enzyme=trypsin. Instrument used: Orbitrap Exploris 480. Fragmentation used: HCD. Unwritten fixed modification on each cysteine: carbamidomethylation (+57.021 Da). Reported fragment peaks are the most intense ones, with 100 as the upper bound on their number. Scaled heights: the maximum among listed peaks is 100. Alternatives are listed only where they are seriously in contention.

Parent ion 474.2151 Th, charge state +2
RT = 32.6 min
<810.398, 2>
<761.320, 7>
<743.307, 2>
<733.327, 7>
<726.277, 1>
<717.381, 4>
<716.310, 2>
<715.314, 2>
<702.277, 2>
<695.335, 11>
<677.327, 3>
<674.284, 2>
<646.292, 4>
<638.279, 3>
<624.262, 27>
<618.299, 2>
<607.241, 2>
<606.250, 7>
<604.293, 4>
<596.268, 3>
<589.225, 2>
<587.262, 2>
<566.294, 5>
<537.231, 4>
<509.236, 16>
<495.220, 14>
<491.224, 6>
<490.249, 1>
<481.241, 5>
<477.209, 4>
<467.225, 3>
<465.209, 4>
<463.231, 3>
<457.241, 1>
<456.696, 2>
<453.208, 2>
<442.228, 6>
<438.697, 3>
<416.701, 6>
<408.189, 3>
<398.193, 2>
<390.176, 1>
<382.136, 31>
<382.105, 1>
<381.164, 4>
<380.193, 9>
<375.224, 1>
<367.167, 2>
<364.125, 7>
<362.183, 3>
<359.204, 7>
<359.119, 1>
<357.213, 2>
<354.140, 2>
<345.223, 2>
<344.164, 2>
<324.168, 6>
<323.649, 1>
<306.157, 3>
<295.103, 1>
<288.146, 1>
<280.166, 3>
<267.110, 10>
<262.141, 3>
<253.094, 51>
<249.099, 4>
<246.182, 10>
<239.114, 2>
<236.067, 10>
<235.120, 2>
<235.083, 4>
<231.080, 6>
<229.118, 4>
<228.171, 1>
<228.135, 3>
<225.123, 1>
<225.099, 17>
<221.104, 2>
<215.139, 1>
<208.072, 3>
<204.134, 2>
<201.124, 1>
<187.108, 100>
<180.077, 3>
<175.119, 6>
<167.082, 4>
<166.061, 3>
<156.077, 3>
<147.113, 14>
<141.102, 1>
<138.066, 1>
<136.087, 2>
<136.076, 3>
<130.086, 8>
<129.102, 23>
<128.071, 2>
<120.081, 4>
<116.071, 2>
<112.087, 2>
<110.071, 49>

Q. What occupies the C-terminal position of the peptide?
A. A = alanine.

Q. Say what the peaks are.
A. y2 +PA at 187.108, y3 +H at 324.168, y4 +E at 453.208, y5 +I at 566.294, y6 +E at 695.335, y7 2+ +H at 416.701, b2 +DH at 253.094, b3 +E at 382.136, b4 +I at 495.220, b5 +E at 624.262, b6 +H at 761.320, b6 2+ at 381.164, y3-H2O at 306.157, y6-H2O at 677.327, b2-H2O at 235.083, b3-H2O at 364.125, b4-H2O at 477.209, b5-H2O at 606.250, b6-H2O at 743.307, a2 at 225.099, a3 at 354.140, a4 at 467.225, a5 at 596.268, a6 at 733.327, prec-H2O 2+ at 465.209, internal-HP at 235.120, internal-HE-CO at 239.114, internal-HE-H2O at 249.099, internal-HE at 267.110, internal-HEI-H2O at 362.183, internal-HEI at 380.193, internal-HEIE at 509.236, imm. H at 110.071

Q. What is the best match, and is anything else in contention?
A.
* DHEIEHPA - 99%

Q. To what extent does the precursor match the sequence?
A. Theoretical m/z 474.2145; mass error +1.3 ppm.